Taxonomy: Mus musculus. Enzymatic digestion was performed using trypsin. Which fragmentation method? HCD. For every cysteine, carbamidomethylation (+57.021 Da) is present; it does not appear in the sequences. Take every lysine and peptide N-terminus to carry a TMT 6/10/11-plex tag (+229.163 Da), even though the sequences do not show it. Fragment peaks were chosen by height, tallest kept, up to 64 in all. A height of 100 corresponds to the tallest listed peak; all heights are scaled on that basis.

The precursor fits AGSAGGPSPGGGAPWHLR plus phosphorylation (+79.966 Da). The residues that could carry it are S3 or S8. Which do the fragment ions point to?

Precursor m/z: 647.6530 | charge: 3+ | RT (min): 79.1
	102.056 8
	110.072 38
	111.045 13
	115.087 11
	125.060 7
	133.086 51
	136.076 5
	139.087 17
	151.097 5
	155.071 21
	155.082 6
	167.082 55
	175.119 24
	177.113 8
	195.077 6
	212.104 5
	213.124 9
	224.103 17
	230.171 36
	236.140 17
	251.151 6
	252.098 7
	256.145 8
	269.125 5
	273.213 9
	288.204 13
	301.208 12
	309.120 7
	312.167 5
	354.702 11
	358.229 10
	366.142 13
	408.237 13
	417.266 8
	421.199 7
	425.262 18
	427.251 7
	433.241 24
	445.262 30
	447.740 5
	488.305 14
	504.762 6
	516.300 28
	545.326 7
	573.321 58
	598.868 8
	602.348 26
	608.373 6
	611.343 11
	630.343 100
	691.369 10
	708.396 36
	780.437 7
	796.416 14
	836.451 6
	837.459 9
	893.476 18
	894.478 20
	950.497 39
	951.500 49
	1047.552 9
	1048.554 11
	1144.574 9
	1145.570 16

Modification at S8 explains b3 at 445.262, b5 at 573.321 and b6 at 630.343; modification at S3 does not. The site is S8, and the peptide is written AGSAGGPS[Phospho]PGGGAPWHLR.

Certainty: 0.99
Assigned peaks:
mz,ion
175.119,y1
288.204,y2
425.262,y3
611.343,y4
708.396,y5
354.702,y5^2+
836.451,y7
893.476,y8
950.497,y9
1047.552,y10
301.208,b1
358.229,b2
445.262,b3
516.300,b4
573.321,b5
630.343,b6
408.237,y3-17
691.369,y5-17
427.251,b3-18
796.416,b8-98
273.213,a1
417.266,a3
488.305,a4
545.326,a5
602.348,a6
155.082,internal GP
212.104,internal GGP
251.151,internal HL
269.125,internal PGGG
421.199,internal PWH
110.072,imm. H
230.171,tag ion
894.478,y8 isotope
1048.554,y10 isotope